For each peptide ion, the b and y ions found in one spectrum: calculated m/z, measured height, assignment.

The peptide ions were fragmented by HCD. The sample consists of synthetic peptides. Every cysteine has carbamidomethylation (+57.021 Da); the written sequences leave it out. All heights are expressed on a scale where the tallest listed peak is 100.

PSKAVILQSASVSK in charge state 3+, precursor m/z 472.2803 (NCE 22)
578.314,100 y6
706.373,62 y7
596.377,42 b6
355.234,39 b7^2
419.263,36 b8^2
491.282,26 y5
410.232,25 y8^2
353.690,24 y7^2
298.692,22 b6^2
420.245,18 y4
659.390,15 y13^2
819.457,14 y8
709.461,13 b7
147.113,13 y1
242.150,13 b5^2
483.293,13 b5
234.145,10 y2
313.187,6 b3
157.097,4 b3^2
466.774,4 y9^2
333.213,3 y3
289.661,3 y6^2

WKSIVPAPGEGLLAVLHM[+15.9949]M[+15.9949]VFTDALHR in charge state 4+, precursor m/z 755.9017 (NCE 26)
747.050,100 y20^3
782.456,45 b7
836.919,36 y14^2
803.080,34 y22^3
893.461,29 y15^2
859.442,28 y7
614.366,23 b5
712.374,18 y6
801.400,18 y13^2
950.003,17 y16^2
978.513,17 y17^2
1071.545,14 y19^2
175.119,14 y1
695.324,14 y11^2
611.326,12 y5
804.094,11 b22^3
836.103,11 y23^3
1120.072,11 y20^2
315.182,10 b2
949.496,10 b26^3
430.225,9 y7^2
356.213,9 b6^2
595.976,8 y15^3
561.801,8 b11^2
391.732,8 b7^2
652.678,7 y17^3
842.436,7 b23^3
1204.117,7 y22^2
674.885,6 b13^2
533.290,4 b10^2
695.692,4 y18^3
496.299,4 y4

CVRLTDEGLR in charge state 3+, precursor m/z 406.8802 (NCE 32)
474.267,100 y4
175.119,85 y1
345.224,84 y3
589.294,47 y5
480.267,37 y8^2
416.207,35 b3
529.801,31 y9^2
745.366,24 b6
288.203,17 y2
208.607,15 b3^2
529.292,13 b4
690.342,11 y6
260.106,6 b2
803.426,6 y7
630.339,6 b5
373.187,5 b6^2

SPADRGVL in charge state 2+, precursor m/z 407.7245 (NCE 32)
630.357,100 y6
364.208,43 y7^2
559.320,23 y5
727.410,15 y7
132.102,10 y1
185.092,10 b2
444.293,9 y4
683.347,4 b7
584.279,4 b6
256.129,1 b3
292.643,1 b6^2
527.257,1 b5
342.177,1 b7^2
231.170,1 y2

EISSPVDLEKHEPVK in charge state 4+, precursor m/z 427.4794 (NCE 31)
430.907,100 y11^3
645.856,73 y11^2
547.796,68 y9^2
147.113,46 y1
597.330,38 y10^2
343.234,35 y3
609.336,24 y5
490.282,22 y8^2
737.430,14 y6
305.171,11 y5^2
1094.584,11 y9
472.277,10 y4
243.134,10 b2
369.219,10 y6^2
866.473,10 y7
433.740,8 y7^2
459.917,7 y12^3
979.557,6 y8
689.372,6 y12^2
246.181,5 y2
417.198,5 b4
514.251,3 b5
732.888,2 y13^2

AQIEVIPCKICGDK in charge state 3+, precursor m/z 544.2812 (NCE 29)
977.454,100 y8
489.231,71 y8^2
200.103,64 b2
716.370,45 y12^2
659.828,21 y11^2
545.773,19 y9^2
147.113,10 y1
1090.538,9 y9
595.307,7 y10^2
592.276,7 y5
479.192,6 y4
880.402,5 y7
1189.607,5 y10
313.187,5 b3
720.371,5 y6
442.230,2 b4
541.298,1 b5
319.161,1 y3
262.140,1 y2